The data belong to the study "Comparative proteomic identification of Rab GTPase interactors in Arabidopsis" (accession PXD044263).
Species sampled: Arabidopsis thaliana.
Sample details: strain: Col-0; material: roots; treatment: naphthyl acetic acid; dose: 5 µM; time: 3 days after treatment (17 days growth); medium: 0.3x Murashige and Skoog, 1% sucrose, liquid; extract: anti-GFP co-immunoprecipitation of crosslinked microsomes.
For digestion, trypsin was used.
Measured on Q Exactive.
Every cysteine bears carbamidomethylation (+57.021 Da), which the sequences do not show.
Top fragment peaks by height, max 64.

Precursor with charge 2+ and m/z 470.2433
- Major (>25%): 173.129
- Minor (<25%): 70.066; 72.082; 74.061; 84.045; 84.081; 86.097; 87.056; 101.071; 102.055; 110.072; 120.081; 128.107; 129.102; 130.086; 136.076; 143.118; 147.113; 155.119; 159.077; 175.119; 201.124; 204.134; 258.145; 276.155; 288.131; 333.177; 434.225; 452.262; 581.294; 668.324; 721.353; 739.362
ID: TVASFTGEK (99%)
Mods: none; Formula: C41H66N10O15; Calculated monoisotopic mass: 938.4709 Da; Mass error: +1.2 ppm; Share of listed intensity explained: 82%; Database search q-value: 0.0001; Neutral mass: 938.472 Da
Explained peaks:
* 72.082 = Imm-V
* 74.061 = a1
* 84.045 = Imm-E-18
* 84.081 = Imm-K-17
* 102.055 = Imm-E
* 120.081 = Imm-F
* 129.102 = y1-18
* 130.086 = y1-17
* 147.113 = y1
* 159.077 = int AS
* 173.129 = a2
* 201.124 = b2
* 258.145 = y2-18
* 276.155 = y2
* 333.177 = y3
* 434.225 = y4
* 581.294 = y5
* 668.324 = y6
* 721.353 = y7-18
* 739.362 = y7